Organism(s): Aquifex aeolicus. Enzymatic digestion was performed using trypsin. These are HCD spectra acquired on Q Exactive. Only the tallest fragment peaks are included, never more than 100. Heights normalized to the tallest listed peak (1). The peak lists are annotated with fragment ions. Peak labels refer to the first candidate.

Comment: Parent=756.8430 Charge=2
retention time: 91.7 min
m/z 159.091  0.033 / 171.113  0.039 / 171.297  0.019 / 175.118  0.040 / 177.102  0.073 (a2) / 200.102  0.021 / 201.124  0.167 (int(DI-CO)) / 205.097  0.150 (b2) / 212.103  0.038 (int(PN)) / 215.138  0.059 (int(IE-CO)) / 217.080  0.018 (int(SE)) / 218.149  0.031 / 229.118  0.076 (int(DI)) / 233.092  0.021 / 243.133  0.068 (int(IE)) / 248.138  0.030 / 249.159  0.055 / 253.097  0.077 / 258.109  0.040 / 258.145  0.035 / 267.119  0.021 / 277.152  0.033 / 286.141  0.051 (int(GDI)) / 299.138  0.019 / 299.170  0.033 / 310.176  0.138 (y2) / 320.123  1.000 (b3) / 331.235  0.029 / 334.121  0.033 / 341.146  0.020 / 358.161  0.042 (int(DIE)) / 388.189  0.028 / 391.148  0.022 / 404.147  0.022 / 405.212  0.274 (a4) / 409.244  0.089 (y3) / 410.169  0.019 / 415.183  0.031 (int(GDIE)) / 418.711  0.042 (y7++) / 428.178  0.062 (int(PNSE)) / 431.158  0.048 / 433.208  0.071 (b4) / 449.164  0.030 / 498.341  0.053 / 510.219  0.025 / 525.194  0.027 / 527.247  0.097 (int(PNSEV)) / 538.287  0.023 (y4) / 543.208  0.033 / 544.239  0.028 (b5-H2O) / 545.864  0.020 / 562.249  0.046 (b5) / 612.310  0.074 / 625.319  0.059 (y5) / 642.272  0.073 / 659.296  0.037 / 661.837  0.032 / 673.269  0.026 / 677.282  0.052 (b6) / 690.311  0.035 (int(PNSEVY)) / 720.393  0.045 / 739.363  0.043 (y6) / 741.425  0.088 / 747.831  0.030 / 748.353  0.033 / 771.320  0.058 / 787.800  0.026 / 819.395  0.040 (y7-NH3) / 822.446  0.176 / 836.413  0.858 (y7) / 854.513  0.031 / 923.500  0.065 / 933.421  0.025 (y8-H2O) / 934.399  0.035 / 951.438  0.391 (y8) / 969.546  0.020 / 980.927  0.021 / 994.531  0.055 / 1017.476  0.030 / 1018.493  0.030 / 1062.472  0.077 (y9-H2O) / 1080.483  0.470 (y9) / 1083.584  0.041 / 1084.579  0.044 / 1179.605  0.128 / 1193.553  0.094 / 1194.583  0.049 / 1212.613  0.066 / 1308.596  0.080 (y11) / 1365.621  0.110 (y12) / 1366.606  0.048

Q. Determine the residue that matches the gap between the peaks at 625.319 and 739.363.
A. The gap comes to 114.044. The residue that fits is asparagine (N), residue mass 114.043.

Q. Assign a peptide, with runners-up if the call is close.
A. FGDIEDPNSEVYK (confidence 0.99)

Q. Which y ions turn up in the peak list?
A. y2, y3, y4, y5, y6, y7, y8, y9, y11 and y12.

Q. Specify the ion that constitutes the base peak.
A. The ion observed at m/z 320.123 is b3. It represents the first 3 residues (FGD), charge 1+.